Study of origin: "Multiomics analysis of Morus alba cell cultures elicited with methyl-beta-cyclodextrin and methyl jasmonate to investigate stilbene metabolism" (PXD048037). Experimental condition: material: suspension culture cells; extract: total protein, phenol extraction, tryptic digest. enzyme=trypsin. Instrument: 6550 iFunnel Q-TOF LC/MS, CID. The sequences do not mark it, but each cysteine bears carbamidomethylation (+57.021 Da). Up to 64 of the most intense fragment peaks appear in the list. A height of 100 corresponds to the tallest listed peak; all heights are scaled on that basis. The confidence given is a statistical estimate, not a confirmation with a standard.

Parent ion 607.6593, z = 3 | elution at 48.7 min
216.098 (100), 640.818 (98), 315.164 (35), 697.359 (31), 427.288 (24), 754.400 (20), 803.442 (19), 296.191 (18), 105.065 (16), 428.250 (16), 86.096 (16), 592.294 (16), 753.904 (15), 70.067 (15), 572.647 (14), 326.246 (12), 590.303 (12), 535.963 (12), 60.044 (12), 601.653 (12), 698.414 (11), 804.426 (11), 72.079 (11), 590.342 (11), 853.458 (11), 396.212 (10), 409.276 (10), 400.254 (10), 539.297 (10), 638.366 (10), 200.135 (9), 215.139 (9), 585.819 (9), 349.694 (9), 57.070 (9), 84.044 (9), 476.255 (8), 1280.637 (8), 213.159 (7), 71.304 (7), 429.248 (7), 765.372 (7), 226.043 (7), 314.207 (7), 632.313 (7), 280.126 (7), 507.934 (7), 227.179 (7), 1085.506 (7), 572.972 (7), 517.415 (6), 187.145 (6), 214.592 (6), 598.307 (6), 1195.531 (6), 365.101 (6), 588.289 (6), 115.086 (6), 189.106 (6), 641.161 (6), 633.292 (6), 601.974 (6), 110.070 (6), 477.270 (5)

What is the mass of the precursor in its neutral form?
Taking the proton mass 1.00728 off the m/z and then multiplying by 3 gives 1819.956 Da.

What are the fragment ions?
539.30 → y5
638.37 → y6 +V
853.46 → y8 +NT
592.29 → y11^2+ +NSE
1280.64 → y12 +P
640.82 → y12^2+
697.36 → y13^2+ +L
753.90 → y14^2+ +I
803.44 → y15^2+ +V
535.96 → y15^3+
216.10 → b2 +SQ
315.16 → b3 +V
428.25 → b4 +I
632.31 → y12-17^2+
60.04 → a1
400.25 → a4
601.65 → parent-18^3+
601.97 → parent-17^3+
213.16 → internal VI
70.07 → immonium P
72.08 → immonium V
84.04 → immonium E-18
86.10 → immonium L/I
110.07 → immonium H
754.40 → y14^2+ isotope

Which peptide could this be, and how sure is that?
SQVILPNSENTVGGHLR 0.99